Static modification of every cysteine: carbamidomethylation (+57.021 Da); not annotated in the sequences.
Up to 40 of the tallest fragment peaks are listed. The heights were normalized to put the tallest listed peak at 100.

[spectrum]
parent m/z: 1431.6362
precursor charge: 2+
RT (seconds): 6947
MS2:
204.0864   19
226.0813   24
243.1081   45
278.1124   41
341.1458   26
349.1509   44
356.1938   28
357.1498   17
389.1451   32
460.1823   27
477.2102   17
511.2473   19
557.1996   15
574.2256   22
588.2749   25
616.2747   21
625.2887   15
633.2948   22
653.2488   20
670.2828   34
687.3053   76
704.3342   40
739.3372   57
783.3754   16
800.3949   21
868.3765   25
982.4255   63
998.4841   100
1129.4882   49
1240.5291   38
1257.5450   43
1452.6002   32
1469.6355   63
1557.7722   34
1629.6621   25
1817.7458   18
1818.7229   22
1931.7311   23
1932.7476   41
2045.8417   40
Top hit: LNQNYAIIDSTCPDQFNENNSNYK
Estimated confidence: 0.99
Theoretical neutral mass: 2861.2563 Da; Intensity explained: 69%; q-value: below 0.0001; Protein: Putative tetraspanin-CD63 receptor (A0A3Q0KN99); Order not fixed by the main ion series: L1-Q3, N4-Y5, S10-T11, P13-D14, S21-K24
Peaks accounted for: 687.3053 [b6-NH3]; 982.4255 [y8]; 1469.6355 [y12]; 739.3372 [y6]; 1129.4882 [y9]; 243.1081 [internal-NQ]; 349.1509 [internal-NYA]; 1257.5450 [y10]; 278.1124 [internal-NY]; 1932.7476 [y16]; 704.3342 [b6]; 2045.8417 [y17]; 1240.5291 [y10-NH3]; 1452.6002 [y12-NH3]; 356.1938 [b3]; 341.1458 [internal-PDQ]; 1629.6621 [y13]; 868.3765 [y7]; 633.2948 [b5]; 616.2747 [b5-NH3]; 800.3949 [b7-NH3]; 511.2473 [y4]; 1817.7458 [y15]; 477.2102 [internal-QNYA]; 357.1498 [internal-NQN]; 625.2887 [y5]

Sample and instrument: Species: Schistosoma mansoni. Sample conditions: material: male posterior third (back end); time: adult, 45 days after mouse infection; sex: male. Enzyme used for proteolysis: trypsin.